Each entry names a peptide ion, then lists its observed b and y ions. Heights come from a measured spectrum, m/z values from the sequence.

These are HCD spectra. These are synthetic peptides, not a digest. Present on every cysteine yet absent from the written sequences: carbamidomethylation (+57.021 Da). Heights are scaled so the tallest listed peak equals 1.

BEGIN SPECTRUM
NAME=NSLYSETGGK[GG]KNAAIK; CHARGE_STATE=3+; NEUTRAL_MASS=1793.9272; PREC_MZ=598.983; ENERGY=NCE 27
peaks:
  147.113/0.040 y1
  202.082/0.150 b2
  260.197/0.030 y2
  315.166/0.140 b3
  331.234/0.010 y3
  478.230/0.010 b4
  500.799/0.010 y9 2+
  551.322/0.080 y10 2+
  615.844/0.060 y11 2+
  659.360/0.440 y12 2+
  732.857/0.010 b13 2+
  740.891/1.000 y13 2+
  797.433/0.490 y14 2+
  840.949/0.100 y15 2+
  1000.590/0.020 y9
  1101.637/0.020 y10
END SPECTRUM

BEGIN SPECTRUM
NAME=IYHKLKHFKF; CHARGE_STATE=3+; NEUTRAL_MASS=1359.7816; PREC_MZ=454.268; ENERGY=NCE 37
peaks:
  166.086/0.750 y1
  277.155/0.250 b2
  289.658/0.180 y4 2+
  294.181/1.000 y2
  392.247/0.040 b6 2+
  414.214/0.360 b3
  441.250/0.300 y3
  460.777/0.330 b7 2+
  474.295/0.130 y7 2+
  534.311/0.120 b8 2+
  542.309/0.520 b4
  542.824/0.630 y8 2+
  578.309/0.590 y4
  624.356/0.160 y9 2+
  706.404/0.260 y5
  783.488/0.230 b6
  819.488/0.350 y6
  920.547/0.040 b7
  947.583/0.550 y7
  1084.641/0.030 y8
END SPECTRUM

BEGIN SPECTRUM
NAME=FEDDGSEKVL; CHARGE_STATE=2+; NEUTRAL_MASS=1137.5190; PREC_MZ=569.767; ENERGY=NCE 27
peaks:
  132.102/0.230 y1
  231.170/0.130 y2
  277.118/0.720 b2
  359.265/0.110 y3
  392.145/0.160 b3
  454.685/0.040 b8 2+
  488.308/0.050 y4
  496.233/0.020 y9 2+
  504.219/0.070 b9 2+
  507.172/0.080 b4
  564.194/0.020 b5
  575.340/0.050 y5
  632.361/0.180 y6
  651.226/0.040 b6
  747.388/0.200 y7
  780.268/0.140 b7
  862.415/1.000 y8
  908.363/0.230 b8
  991.458/0.230 y9
  1007.432/0.220 b9
END SPECTRUM

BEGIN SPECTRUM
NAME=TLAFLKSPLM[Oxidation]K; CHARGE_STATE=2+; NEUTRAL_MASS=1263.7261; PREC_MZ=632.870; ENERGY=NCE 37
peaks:
  147.113/0.120 y1
  215.139/1.000 b2
  286.176/0.570 b3
  294.148/0.270 y2
  360.210/0.030 y6 2+
  407.232/0.050 y3
  416.752/0.040 y7 2+
  433.245/0.110 b4
  490.286/0.050 y8 2+
  504.285/0.460 y4
  525.804/0.100 y9 2+
  546.329/0.040 b5
  582.346/0.020 y10 2+
  591.317/0.350 y5
  674.424/0.010 b6
  719.412/0.260 y6
  761.456/0.070 b7
  832.496/0.170 y7
  858.508/0.020 b8
  971.592/0.030 b9
  979.565/0.090 y8
  1050.602/0.130 y9
END SPECTRUM

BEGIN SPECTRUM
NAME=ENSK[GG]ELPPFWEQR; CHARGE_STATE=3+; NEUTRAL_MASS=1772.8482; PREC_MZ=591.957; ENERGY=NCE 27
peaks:
  175.119/0.010 y1
  244.093/0.020 b2
  303.178/0.060 y2
  309.653/0.010 y4 2+
  408.198/0.010 b6 2+
  431.714/0.100 y6 2+
  432.220/0.090 y3
  456.725/0.040 b7 2+
  480.240/1.000 y7 2+
  505.251/0.010 b8 2+
  618.299/0.200 y4
  702.305/0.040 b5
  765.368/0.160 y5
  815.389/0.170 b6
  862.421/0.660 y6
  912.442/0.020 b7
  959.473/0.240 y7
  1201.600/0.010 y9
END SPECTRUM

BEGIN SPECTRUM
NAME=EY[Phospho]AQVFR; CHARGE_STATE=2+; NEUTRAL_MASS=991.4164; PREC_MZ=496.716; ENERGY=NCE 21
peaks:
  175.119/0.200 y1
  322.187/1.000 y2
  373.080/0.090 b2
  421.256/0.910 y3
  444.117/0.040 b3
  549.314/0.230 y4
  572.175/0.040 b4
  620.352/0.330 y5
  671.244/0.040 b5
  863.381/0.050 y6
END SPECTRUM

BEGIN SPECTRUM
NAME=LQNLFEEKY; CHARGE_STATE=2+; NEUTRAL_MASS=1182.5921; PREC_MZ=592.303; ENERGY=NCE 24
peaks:
  182.081/0.120 y1
  242.150/0.870 b2
  310.176/0.170 y2
  356.193/0.250 b3
  439.219/0.140 y3
  469.277/0.160 b4
  501.766/0.040 b8 2+
  535.761/0.180 y8 2+
  568.261/0.170 y4
  616.345/0.070 b5
  715.330/0.370 y5
  745.388/0.050 b6
  828.414/0.160 y6
  874.430/0.080 b7
  942.457/1.000 y7
  1002.525/0.040 b8
  1070.515/0.080 y8
END SPECTRUM

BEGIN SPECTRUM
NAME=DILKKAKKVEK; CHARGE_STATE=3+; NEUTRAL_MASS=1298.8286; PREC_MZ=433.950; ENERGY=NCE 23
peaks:
  147.113/0.083 y1
  229.118/0.125 b2
  351.729/0.028 y6 2+
  375.224/0.014 y3
  399.266/0.069 b7 2+
  415.777/0.042 y7 2+
  463.313/0.056 b8 2+
  479.824/0.153 y8 2+
  503.319/0.042 y4
  512.847/0.028 b9 2+
  536.366/1.000 y9 2+
  577.369/0.250 b10 2+
  598.392/0.028 b5
  702.451/0.014 y6
  830.546/0.028 y7
END SPECTRUM

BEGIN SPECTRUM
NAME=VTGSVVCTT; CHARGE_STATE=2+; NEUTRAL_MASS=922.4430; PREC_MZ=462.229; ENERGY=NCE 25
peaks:
  120.066/1.000 y1
  201.123/0.710 b2
  221.113/0.520 y2
  345.177/0.180 b4
  381.144/0.440 y3
  444.245/0.550 b5
  543.314/0.280 b6
END SPECTRUM

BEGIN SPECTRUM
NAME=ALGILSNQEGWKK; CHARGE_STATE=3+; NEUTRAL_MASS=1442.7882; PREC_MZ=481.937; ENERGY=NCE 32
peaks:
  147.113/0.210 y1
  185.128/0.590 b2
  242.150/0.250 b3
  275.208/0.210 y2
  355.234/0.040 b4
  445.230/0.130 y7 2+
  461.287/0.070 y3
  488.746/0.560 y8 2+
  518.309/0.280 y4
  545.288/1.000 y9 2+
  601.830/0.120 y10 2+
  630.341/0.960 y11 2+
  647.351/0.210 y5
  686.883/0.070 y12 2+
  775.410/0.160 y6
  889.453/0.310 y7
  976.485/0.990 y8
  1089.569/0.450 y9
END SPECTRUM

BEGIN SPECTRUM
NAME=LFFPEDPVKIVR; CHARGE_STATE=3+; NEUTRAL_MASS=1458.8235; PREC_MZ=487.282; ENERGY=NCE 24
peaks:
  261.160/0.230 b2
  356.247/0.060 y6 2+
  408.228/0.020 b3
  413.761/0.030 y7 2+
  478.282/0.030 y8 2+
  515.366/0.010 y4
  526.809/0.810 y9 2+
  600.343/1.000 y10 2+
  673.877/0.120 y11 2+
  711.488/0.070 y6
  826.515/0.030 y7
  955.557/0.020 y8
  1052.610/0.020 y9
END SPECTRUM

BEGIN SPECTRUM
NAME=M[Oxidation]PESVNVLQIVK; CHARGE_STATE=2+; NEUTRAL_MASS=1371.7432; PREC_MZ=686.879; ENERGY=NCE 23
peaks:
  147.113/0.570 y1
  245.095/0.790 b2
  246.181/0.470 y2
  359.265/0.310 y3
  374.138/0.530 b3
  461.170/0.240 b4
  487.324/0.420 y4
  560.238/0.210 b5
  564.835/0.120 y10 2+
  600.408/0.580 y5
  613.361/0.490 y11 2+
  674.281/0.120 b6
  699.476/0.300 y6
  773.350/0.200 b7
  813.519/1.000 y7
  886.434/0.240 b8
  912.588/0.430 y8
  999.620/0.920 y9
  1014.492/0.220 b9
  1127.577/0.220 b10
  1128.662/0.610 y10
  1225.715/0.300 y11
  1226.645/0.300 b11
END SPECTRUM

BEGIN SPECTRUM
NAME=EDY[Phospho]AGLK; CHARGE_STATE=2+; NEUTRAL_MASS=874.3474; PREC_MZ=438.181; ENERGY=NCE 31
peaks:
  147.113/1.000 y1
  245.077/0.040 b2
  260.197/0.290 y2
  317.218/0.960 y3
  373.660/0.050 y6 2+
  388.255/0.710 y4
  488.106/0.010 b3
  631.285/0.570 y5
  746.312/0.260 y6
END SPECTRUM

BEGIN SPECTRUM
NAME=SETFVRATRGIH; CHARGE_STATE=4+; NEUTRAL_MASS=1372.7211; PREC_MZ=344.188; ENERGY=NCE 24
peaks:
  156.077/0.090 y1
  217.082/0.060 b2
  303.851/0.020 y8 3+
  352.874/0.080 y9 3+
  386.556/1.000 y10 3+
  429.570/0.070 y11 3+
  455.272/0.080 y8 2+
  528.807/0.100 y9 2+
  579.331/0.020 y10 2+
END SPECTRUM